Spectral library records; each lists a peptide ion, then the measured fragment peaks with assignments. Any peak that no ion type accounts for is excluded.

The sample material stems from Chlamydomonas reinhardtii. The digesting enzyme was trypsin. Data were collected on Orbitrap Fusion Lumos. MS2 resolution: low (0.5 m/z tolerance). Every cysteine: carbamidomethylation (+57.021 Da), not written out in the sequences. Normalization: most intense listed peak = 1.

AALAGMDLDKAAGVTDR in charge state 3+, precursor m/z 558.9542
689.4   1.000 "y7+"
674.9   0.800 "y13++"
710.4   0.732 "y14++"
618.4   0.667 "y6+"
932.6   0.478 "y9+"
817.5   0.466 "y8+"
547.3   0.448 "y5+"
256.2   0.424 "b3+"
175.2   0.364 "y1+"
690.3   0.321 "y7+ 13C"
933.5   0.267 "y9+ 13C"
157.2   0.227 "y1-H2O+"
143.0   0.219 "b2+"
802.5   0.212 "y16++"
766.9   0.202 "y15++"
619.3   0.167 "y6+ 13C"
391.2   0.139 "y3+"
548.4   0.133 "y5+ 13C"
646.4   0.120 "y12++"
472.2   0.118 "y4-H2O+"
818.5   0.113 "y8+ 13C"
580.8   0.106 "y11++"
514.3   0.105 "y10-H2O++"
523.3   0.089 "y10++"
374.1   0.079 "y3-NH3+"
665.9   0.079 "y13-H2O++"
409.7   0.078 "y8++"
1160.6   0.078 "y11+"
How sure: near certain

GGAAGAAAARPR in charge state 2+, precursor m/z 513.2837
752.5   1.000 "y8-NH3+"
769.5   0.879 "y8+"
186.1   0.874 "b3+"
624.4   0.592 "y6-NH3+"
420.8   0.546 "y9++"
385.2   0.514 "b6+"
456.2   0.432 "b7+"
641.4   0.427 "y6+"
570.4   0.391 "y5+"
314.2   0.292 "b5+"
770.5   0.285 "y8+ 13C"
272.2   0.278 "y2+"
753.5   0.277 "y8-NH3+ 13C"
823.5   0.277 "y9-NH3+ or a11+"
499.3   0.255 "y4+"
257.2   0.252 "b4+"
695.4   0.247 "y7-NH3+"
229.1   0.239 "a4+"
642.4   0.235 "y6+ 13C"
504.3   0.212 "parent-H2O++"
712.5   0.206 "y7+"
175.1   0.175 "y1+"
840.5   0.175 "y9+"
625.4   0.151 "y6-NH3+ 13C"
484.8   0.145 "y11++"
286.1   0.141 "a5+"
428.3   0.135 "y3+"
321.3   0.134 "y6++"
115.1   0.121 "b2+"
438.3   0.098 "b7-H2O+"
255.2   0.093 "y2-NH3+"
How sure: near certain